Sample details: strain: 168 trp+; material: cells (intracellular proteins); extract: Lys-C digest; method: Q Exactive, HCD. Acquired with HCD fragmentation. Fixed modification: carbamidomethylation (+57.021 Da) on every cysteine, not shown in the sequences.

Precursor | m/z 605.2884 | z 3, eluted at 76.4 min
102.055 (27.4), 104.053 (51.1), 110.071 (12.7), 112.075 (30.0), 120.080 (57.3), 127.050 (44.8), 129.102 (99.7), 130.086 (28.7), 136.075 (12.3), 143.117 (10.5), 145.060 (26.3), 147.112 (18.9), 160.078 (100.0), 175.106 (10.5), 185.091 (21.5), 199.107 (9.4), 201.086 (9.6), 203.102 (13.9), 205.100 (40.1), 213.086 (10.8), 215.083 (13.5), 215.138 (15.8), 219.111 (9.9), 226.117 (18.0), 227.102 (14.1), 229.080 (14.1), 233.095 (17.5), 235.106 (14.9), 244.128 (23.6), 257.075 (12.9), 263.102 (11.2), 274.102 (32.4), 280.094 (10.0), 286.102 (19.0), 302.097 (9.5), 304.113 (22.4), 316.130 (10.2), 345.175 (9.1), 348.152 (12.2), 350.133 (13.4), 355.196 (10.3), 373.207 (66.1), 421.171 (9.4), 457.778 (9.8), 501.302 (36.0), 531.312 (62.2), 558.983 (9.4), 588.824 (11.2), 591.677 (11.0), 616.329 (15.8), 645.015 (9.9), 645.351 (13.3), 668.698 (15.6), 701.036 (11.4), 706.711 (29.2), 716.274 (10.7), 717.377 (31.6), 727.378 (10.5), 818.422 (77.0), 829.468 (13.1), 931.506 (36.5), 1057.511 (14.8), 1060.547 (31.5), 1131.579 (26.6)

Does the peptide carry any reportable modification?
No modifications to list.

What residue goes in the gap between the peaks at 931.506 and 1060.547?
The spacing comes out at 129.041. That corresponds to glutamate (E), residue mass 129.043.

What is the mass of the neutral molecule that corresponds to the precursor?
1812.843 Da, which is the difference m/z − 1.00728 multiplied by 3.

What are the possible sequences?
MTTSDFAEITTDKPEK, very high, 99%

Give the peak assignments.
102.055: imm(E)
104.053: imm(M)
120.080: imm(F)
129.102: y1-18
130.086: y1-17
147.112: y1
205.100: a2
215.083: b2-18
233.095: b2
286.102: internal TSD-18
304.113: internal TSD
316.130: b3-18
345.175: internal TDK
348.152: internal FAE
350.133: internal SDF
355.196: y3-18
373.207: y3
421.171: b4
501.302: y4
616.329: y5
717.377: y6
818.422: y7
931.506: y8
1060.547: y9
1131.579: y10

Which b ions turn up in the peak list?
b2 and b4.